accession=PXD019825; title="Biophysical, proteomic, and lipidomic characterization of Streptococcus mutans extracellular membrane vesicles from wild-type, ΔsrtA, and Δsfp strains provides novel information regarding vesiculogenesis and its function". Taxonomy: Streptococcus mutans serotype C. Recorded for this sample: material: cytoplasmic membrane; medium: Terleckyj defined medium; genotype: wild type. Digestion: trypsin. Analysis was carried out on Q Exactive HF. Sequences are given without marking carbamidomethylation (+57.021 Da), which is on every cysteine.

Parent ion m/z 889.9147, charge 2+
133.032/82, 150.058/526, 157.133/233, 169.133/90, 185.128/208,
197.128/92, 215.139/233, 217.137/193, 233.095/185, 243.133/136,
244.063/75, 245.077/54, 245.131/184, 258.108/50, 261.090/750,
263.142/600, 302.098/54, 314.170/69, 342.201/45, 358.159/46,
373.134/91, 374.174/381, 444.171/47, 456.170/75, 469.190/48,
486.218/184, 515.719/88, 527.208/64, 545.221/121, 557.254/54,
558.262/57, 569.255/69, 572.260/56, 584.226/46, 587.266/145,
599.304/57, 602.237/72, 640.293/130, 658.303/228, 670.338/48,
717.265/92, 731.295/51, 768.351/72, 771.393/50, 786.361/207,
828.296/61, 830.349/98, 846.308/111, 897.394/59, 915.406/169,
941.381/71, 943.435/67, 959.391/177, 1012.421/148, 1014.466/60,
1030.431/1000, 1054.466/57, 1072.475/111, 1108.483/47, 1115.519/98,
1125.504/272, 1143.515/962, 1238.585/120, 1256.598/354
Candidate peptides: {"ALEGDTAQEDIIMELM": "99%"}
Formula: C74H123N17O29S2 | Error: +1.9 ppm | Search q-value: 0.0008 | Protein match: Elongation factor Tu (tuf, P72483) | Taxon: Streptococcus mutans | Observed mass: 1777.815 Da | Order not fixed by the main ion series: A1-L2, G4-D5, M13-E14
Annotation:
133.032/82 ?, 150.058/526 y1+, 157.133/233 a2+, 169.133/90 ?, 185.128/208 b2+,
197.128/92 ?, 215.139/233 LE-CO internal, 217.137/193 ?, 233.095/185 ME-CO internal, 243.133/136 LE internal,
244.063/75 ?, 245.077/54 ED internal, 245.131/184 y2-H2O+, 258.108/50 QE internal, 261.090/750 ME internal,
263.142/600 y2+, 302.098/54 EGD internal, 314.170/69 b3+, 342.201/45 DII internal, 358.159/46 EDI internal,
373.134/91 QED internal, 374.174/381 y3-H2O+, 444.171/47 AQED internal, 456.170/75 ?, 469.190/48 ?,
486.218/184 b5+, 515.719/88 ?, 527.208/64 ?, 545.221/121 ?, 557.254/54 ?,
558.262/57 ?, 569.255/69 b6-H2O+, 572.260/56 ?, 584.226/46 ?, 587.266/145 b6+,
599.304/57 ?, 602.237/72 ?, 640.293/130 b7-H2O+, 658.303/228 b7+, 670.338/48 ?,
717.265/92 ?, 731.295/51 ?, 768.351/72 b8-H2O+, 771.393/50 ?, 786.361/207 b8+,
828.296/61 ?, 830.349/98 ?, 846.308/111 ?, 897.394/59 b9-H2O+, 915.406/169 b9+,
941.381/71 ?, 943.435/67 ?, 959.391/177 ?, 1012.421/148 b10-H2O+, 1014.466/60 ?,
1030.431/1000 b10+, 1054.466/57 ?, 1072.475/111 ?, 1108.483/47 ?, 1115.519/98 a11+,
1125.504/272 b11-H2O+, 1143.515/962 b11+, 1238.585/120 b12-H2O+, 1256.598/354 b12+